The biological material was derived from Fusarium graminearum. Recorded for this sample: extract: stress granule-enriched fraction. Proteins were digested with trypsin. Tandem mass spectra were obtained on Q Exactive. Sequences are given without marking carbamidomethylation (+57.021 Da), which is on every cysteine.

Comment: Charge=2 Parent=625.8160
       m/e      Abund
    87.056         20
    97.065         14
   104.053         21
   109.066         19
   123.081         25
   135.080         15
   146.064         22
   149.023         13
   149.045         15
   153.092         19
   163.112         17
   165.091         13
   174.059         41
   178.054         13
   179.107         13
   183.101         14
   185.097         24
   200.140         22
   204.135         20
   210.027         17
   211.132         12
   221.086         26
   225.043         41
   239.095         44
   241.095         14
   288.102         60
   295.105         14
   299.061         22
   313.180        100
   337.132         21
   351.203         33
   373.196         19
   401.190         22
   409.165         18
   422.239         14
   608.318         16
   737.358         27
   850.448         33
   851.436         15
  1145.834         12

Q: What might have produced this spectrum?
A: {"[+42.0106]-MNILEWAFGK": "near certain"}

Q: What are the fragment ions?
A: 288.102 b2, 174.059 b1, 351.203 y3, 850.448 y7, 737.358 y6, 401.190 b3, 146.064 a1, 104.053 immonium M, 87.056 immonium N, 204.135 y2, 373.196 a3, 608.318 y5, 422.239 y4

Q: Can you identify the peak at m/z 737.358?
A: The peak at m/z 737.358 comes from y6, that is, the last 6 residues (EWAFGK), charge 1+.